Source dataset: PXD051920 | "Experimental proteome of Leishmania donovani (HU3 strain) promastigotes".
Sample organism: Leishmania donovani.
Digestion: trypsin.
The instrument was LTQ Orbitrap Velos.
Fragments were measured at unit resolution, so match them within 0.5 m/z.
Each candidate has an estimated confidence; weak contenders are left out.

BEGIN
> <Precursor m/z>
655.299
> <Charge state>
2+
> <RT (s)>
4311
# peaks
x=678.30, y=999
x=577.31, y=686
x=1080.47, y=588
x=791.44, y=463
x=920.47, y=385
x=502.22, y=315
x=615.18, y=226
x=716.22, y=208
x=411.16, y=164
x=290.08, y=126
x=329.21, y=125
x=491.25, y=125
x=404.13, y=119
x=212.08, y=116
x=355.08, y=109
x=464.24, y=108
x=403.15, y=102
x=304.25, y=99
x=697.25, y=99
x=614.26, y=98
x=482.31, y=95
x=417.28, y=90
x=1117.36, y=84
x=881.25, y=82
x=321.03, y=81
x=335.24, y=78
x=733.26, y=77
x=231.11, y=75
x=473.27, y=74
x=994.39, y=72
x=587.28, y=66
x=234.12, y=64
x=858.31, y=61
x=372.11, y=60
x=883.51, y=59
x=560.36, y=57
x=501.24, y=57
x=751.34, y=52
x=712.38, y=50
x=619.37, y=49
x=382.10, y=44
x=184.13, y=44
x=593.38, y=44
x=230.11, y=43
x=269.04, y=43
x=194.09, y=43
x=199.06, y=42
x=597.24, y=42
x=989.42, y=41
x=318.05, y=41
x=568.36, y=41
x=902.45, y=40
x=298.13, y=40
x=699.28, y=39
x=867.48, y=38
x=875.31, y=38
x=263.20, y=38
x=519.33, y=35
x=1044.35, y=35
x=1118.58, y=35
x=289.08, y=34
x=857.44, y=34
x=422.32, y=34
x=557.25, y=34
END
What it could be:
  QTC(+57.02)ELTC(+57.02)IER [99%]
Modifications: carbamidomethylation on C3 and carbamidomethylation on C7
Calculated mass: 1308.5802 Da
Matched intensity: 64%
Bonds covered: 7 of 9
Order not shown by the fragments: Q1-T2, E9-R10
Peak labels:
212.08,b2-H2O
230.11,b2
304.25,y2
372.11,b3-H2O
417.28,y3
491.25,a4
501.24,b4-H2O
502.22,b4-NH3
519.33,b4
560.36,y4-NH3
577.31,y4
614.26,b5-H2O
615.18,b5-NH3
678.30,y5
716.22,b6-NH3
733.26,b6
791.44,y6
875.31,b7-H2O
902.45,y7-H2O
920.47,y7
989.42,b8-NH3
1080.47,y8